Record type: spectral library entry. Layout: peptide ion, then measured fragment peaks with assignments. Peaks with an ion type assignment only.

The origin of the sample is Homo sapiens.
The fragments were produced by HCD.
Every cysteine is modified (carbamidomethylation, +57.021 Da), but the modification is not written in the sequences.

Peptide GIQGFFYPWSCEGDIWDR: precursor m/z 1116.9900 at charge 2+
<pre>
101.071   200 immonium Q,
120.081   342 immonium F,
136.076   83 immonium Y,
143.118   134 a2,
159.091   111 immonium W,
171.113   91 b2,
175.119   241 y1,
186.088   108 QG internal,
284.140   30 PW internal,
299.171   72 b3,
333.153   140 QGF internal,
352.164   121 GFF internal,
356.193   89 b4,
475.264   66 a5,
476.219   115 y3,
503.261   66 b5,
589.308   235 y4,
622.334   96 a6,
650.326   75 b6,
710.799   90 y11 2+,
761.356   134 y6,
785.392   87 a7,
792.336   78 y12 2+,
813.382   60 b7,
890.391   55 y7,
1050.427   82 y8,
1137.458   165 y9,
1420.595   999 y11,
1583.662   179 y12
</pre>
Probability: 0.99

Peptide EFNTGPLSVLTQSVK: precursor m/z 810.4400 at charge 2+
<pre>
120.082   66 immonium F,
147.113   81 y1,
159.077   50 TG internal,
201.124   63 LS internal,
216.098   80 NT internal,
277.119   111 b2,
333.213   128 y3,
373.150   122 b3-H2O,
391.164   128 b3,
464.216   64 a4,
474.201   121 b4-H2O,
492.210   126 b4,
531.218   140 b5-H2O,
536.324   155 y10 2+,
549.233   117 b5,
562.321   290 y5,
672.378   292 y13 2+,
675.407   427 y6,
741.356   123 b7-H2O,
774.473   280 y7,
801.432   388 p-H2O 2+,
828.383   254 b8-H2O,
861.506   515 y8,
1071.644   999 y10,
1128.664   888 y11,
1229.708   265 y12
</pre>
Probability: 0.99

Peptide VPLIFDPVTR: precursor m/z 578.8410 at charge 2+
<pre>
120.081   45 immonium F,
169.134   150 a2,
175.120   74 y1,
183.150   299 PL-CO internal,
197.129   254 b2,
199.181   51 LI-CO internal,
211.145   391 PL internal,
227.176   30 LI internal,
259.141   23 y2-NH3,
310.213   156 b3,
324.229   123 PLI internal,
395.302   48 a4,
423.297   49 b4,
455.263   52 y4-NH3,
471.298   20 PLIF internal,
472.289   999 y4,
529.307   212 y9 2+,
586.325   44 PLIFD internal,
587.317   125 y5,
685.394   27 b6,
734.385   504 y6,
847.469   509 y7,
960.554   311 y8,
1057.608   63 y9
</pre>
Probability: 0.99

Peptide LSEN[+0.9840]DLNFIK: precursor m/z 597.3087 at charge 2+
<pre>
120.082   774 immonium F,
129.103   516 y1-H2O,
130.087   272 y1-NH3,
147.113   714 y1,
173.129   759 a2,
183.114   530 b2-H2O,
189.087   189 SE-CO internal,
199.071   184 SE-H2O internal,
201.124   852 b2,
217.082   215 SE internal,
260.198   223 y2,
312.157   199 b3-H2O,
375.201   180 LNF internal,
407.263   199 y3,
521.309   230 y4,
634.396   211 y5,
749.422   555 y6,
864.435   999 y7,
975.484   152 y8-H2O,
993.486   759 y8,
1080.523   805 y9
</pre>
Probability: 0.99

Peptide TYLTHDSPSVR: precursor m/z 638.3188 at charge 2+
<pre>
136.077   99 immonium Y,
175.119   136 y1,
237.124   851 a2,
265.120   912 b2,
378.204   234 b3,
399.200   218 y7 2+,
449.724   777 y8 2+,
458.274   200 y4,
479.250   178 b4,
506.265   999 y9 2+,
545.305   534 y5,
587.797   186 y10 2+,
616.308   240 b5,
629.318   799 p-H2O 2+,
660.337   637 y6,
797.386   833 y7,
818.376   181 b7,
898.437   826 y8,
1011.519   241 y9
</pre>
Probability: 0.99

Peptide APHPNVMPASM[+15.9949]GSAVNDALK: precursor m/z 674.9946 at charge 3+
<pre>
110.071   149 immonium H,
129.101   101 y1-H2O,
130.085   89 y1-NH3,
141.101   84 a2,
147.112   163 y1,
169.096   88 b2,
216.096   83 GSA internal,
235.073   76 SM[+15.9949] internal,
235.117   88 PH internal,
238.117   174 PAS-H2O internal,
256.127   75 PAS internal,
260.194   79 y2,
306.154   168 b3,
311.171   104 PNV internal,
331.230   117 y3,
422.708   86 b8 2+,
492.737   102 b10-H2O 2+,
501.739   79 b10 2+,
502.242   80 y10-H2O 2+,
560.301   309 y5,
616.318   299 b6,
629.807   81 y13-H2O 2+,
638.811   207 y13 2+,
653.659   77 p-CH4SO 3+,
659.369   391 y6,
719.361   88 a7,
730.406   397 y7,
747.356   879 b7,
817.439   280 y8,
838.364   179 b17-NH3 2+,
856.445   82 y9-H2O,
874.457   999 y9,
915.445   421 b9,
957.499   80 y10-CH4SO,
984.460   221 b10-H2O,
1002.477   217 b10,
1021.500   136 y10,
1108.520   95 y11
</pre>
Probability: 0.99